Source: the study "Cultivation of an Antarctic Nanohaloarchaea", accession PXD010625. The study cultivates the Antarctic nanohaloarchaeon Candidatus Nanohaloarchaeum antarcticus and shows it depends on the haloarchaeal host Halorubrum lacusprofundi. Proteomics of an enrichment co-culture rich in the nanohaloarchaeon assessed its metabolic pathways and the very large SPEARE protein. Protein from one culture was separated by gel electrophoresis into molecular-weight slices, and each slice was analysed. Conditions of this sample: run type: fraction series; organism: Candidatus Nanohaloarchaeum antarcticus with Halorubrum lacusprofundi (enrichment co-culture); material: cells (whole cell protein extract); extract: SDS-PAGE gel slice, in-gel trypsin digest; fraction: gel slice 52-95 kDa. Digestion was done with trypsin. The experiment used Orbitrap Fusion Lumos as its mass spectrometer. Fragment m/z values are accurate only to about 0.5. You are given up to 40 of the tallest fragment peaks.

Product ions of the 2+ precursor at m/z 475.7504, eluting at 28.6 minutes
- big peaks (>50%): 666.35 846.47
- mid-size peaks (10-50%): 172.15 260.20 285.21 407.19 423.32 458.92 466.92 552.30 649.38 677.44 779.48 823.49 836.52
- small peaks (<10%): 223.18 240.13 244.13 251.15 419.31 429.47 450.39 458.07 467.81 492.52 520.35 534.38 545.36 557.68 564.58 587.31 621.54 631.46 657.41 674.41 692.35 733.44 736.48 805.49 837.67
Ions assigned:
b2+: 172.15
y2+: 260.20
b3+: 285.21
y3+: 423.32
prec-H2O++: 466.92
y4-H2O+: 534.38
y4+: 552.30
y5-NH3+: 649.38
y5+: 666.35
b6-NH3+: 674.41
y6+: 779.48
y7+: 836.52
y7+ isotope: 837.67
First choice: NGINEYLK (secure)
PTMs: none
Elemental formula: C42H67N11O14
Share of listed intensity explained: 53%
Backbone bonds with an ion: 6 of 7